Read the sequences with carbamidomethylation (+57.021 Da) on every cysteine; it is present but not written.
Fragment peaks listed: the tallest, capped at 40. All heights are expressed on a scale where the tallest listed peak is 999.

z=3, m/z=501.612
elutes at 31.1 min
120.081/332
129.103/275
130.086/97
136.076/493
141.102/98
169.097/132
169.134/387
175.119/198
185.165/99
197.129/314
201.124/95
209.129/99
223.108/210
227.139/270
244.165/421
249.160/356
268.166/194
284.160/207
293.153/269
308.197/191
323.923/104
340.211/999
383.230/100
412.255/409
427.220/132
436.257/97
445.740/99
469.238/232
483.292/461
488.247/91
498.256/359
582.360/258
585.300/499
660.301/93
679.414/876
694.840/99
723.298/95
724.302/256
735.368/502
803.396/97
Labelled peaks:
| m/z | ion |
|---|---|
| 244.165 | y2 |
| 412.255 | y4 |
| 483.292 | y5 |
| 582.360 | y6 |
| 679.414 | y7 |
| 340.211 | y7^2 |
| 169.097 | b2 |
| 268.166 | b3 |
| 498.256 | b5 |
| 129.103 | y1-18 |
| 130.086 | y1-17 |
| 227.139 | y2-17 |
| 735.368 | b8-18 |
| 141.102 | a2 |
| 169.134 | int(PV-28) |
| 197.129 | int(PV) |
| 427.220 | int(PVET) |
| 436.257 | int(PVAPA) |
Plausible peptides:
- APVETPASAPVAPAPK (99%)
Molecular formula: C68H111N17O21; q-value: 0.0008; Protein: Sll1873 protein (sll1873, P74135); Organism: Synechocystis sp.; Specificity: one end was not made by the enzyme

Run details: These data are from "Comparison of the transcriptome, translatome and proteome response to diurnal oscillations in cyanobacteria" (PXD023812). Biological source: Synechocystis sp. PCC 6803 substr. GT-I. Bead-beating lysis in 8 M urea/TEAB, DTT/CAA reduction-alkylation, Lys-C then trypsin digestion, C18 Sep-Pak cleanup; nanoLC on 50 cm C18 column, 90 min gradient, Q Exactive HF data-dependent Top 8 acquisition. Sample details: strain: PCC 6803 substrain GT-I; material: cells; medium: BG-11; setting: turbidostat photobioreactor, artificial day-night light regime, 7% CO2. The protease used was trypsin. The measurements used Q Exactive HF as the mass spectrometer and HCD for fragmentation.